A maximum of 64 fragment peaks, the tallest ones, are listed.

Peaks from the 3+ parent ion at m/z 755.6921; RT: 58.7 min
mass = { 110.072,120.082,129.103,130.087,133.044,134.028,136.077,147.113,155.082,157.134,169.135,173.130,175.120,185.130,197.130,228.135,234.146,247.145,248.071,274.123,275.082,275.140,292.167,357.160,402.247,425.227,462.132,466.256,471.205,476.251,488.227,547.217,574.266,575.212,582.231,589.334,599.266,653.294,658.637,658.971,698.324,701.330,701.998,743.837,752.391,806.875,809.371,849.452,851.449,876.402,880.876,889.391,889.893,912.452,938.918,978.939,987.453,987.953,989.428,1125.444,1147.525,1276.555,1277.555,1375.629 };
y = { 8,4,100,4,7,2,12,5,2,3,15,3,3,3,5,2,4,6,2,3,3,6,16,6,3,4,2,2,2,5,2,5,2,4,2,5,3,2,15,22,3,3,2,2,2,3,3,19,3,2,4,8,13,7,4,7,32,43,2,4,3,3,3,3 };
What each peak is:
147.113	y(1) +K
234.146	y(2) +S
476.251	y(4) +NQ
589.334	y(5) +L
752.391	y(6) +Y
849.452	y(7) +P
425.227	y(7) 2+
809.371	y(13) 2+
889.391	y(14) 2+ +C[+57.0215]
938.918	y(15) 2+ +V
987.453	y(16) 2+ +P
658.637	y(16) 3+
292.167	b(2) +YK
129.103	y(1)-H2O
130.087	y(1)-NH3
743.837	y(12)-NH3 2+
880.876	y(14)-NH3 2+
978.939	y(16)-NH3 2+
275.140	b(2)-NH3
357.160	internal PVC[+57.0215]
471.205	internal PVC[+57.0215]N
110.072	immonium H
133.044	immonium C(cam)
136.077	immonium Y
658.971	y(16) 3+ iso1
889.893	y(14) 2+ iso1
987.953	y(16) 2+ iso1
Interpretation: YKPVC[+57.0215]NQ[+0.9840]VEC[+57.0215]HPYLNQSK
Est. probability: 50%
Runners-up: YKPVC[+57.0215]N[+0.9840]QVEC[+57.0215]HPYLNQSK - 45%
These differ only in where the modification sits.
Protein: Aldo-keto reductase family 1 member C4 (AKR1C4, P17516) | Protein positions: 184-201 | Neutral mass: 2264.054 Da

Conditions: The sample derives from Homo sapiens. Sample details: method: Q Exactive, LC-MS/MS. Digestion was done with trypsin. Tandem mass spectra were obtained by HCD.